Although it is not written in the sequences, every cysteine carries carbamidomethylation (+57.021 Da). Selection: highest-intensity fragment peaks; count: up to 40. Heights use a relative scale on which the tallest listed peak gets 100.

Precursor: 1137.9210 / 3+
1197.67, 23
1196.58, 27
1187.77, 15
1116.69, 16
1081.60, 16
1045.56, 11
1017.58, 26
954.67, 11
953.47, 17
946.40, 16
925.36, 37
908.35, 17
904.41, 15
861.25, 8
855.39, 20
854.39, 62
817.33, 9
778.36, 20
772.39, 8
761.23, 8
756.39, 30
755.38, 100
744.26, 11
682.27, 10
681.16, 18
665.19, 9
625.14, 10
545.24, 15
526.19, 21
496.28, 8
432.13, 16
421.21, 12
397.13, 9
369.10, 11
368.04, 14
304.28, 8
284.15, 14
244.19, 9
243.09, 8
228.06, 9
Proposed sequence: ACDGFNIM[Oxidation]PPLLPEGIEVFVDQVVPILQER
Probability: 90%
Formula: C154H243N37O46S2
Error: +4.6 ppm
Explained intensity: 59%
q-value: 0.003
Observed mass: 3410.741 Da
Order not shown by the fragments: A1-N6, P9-V20, P25-I26, E29-R30
Peak identities:
y6 755.38
y7 854.39
b8 925.36
y6 13C 756.39
y10 1196.58
y10 13C 1197.67
b7 778.36
y7 13C 855.39
b8-NH3 908.35
y8 953.47
y9 1081.60
y3 432.13
y4 545.24
b6 665.19
b7-NH3 761.23
y2 304.28

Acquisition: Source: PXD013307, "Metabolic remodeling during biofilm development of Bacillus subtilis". Sample species: Bacillus subtilis subsp. subtilis NCIB 3610 = ATCC 6051 = DSM 10. Recorded for this sample: strain: NCIB 3610; material: pellicle biofilm cells; time: 28 h. Cleavage enzyme: trypsin. MS2 fragmentation method: HCD. Fragment m/z values are accurate only to about 0.5.